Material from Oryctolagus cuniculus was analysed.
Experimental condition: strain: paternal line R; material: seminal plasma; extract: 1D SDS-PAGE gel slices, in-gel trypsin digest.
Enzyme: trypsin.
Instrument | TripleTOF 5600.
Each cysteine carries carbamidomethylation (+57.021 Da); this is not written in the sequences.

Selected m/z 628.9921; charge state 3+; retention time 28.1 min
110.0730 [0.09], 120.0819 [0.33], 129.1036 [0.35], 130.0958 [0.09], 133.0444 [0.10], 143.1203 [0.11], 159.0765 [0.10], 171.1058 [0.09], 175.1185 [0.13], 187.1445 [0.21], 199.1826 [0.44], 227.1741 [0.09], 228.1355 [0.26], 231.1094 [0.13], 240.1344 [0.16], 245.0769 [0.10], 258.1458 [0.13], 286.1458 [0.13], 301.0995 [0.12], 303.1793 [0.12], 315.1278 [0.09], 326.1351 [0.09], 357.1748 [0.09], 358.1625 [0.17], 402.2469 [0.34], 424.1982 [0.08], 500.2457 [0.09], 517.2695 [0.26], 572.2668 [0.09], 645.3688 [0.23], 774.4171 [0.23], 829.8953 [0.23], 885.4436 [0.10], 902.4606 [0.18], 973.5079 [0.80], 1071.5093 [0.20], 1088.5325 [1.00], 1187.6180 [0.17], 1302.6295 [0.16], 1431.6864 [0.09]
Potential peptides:
1. LLGGLEDVDAQEKDVQR 99%
Formula: C79H133N23O30
Calculated mass: 1883.9589 Da
Error: -2.3 ppm
Bond coverage: 13 of 16
Measured neutral mass: 1883.954 Da
Order taken from the database: G3-L5
Ions assigned: 175.12 (y_1); 199.18 (a_2); 227.17 (b_2); 228.14 (int VQ); 240.13 (int EK-H2O); 245.08 (int ED); 258.15 (int EK); 286.15 (y_2-NH3); 303.18 (y_2); 315.13 (int DAQ); 357.17 (int GGLE); 358.16 (int LED); 402.25 (y_3); 500.25 (y_4-NH3); 517.27 (y_4); 645.37 (y_5); 774.42 (y_6); 829.90 (y_15++); 885.44 (y_7-NH3); 902.46 (y_7); 973.51 (y_8); 1071.51 (y_9-NH3); 1088.53 (y_9); 1187.62 (y_10); 1302.63 (y_11); 1431.69 (y_12)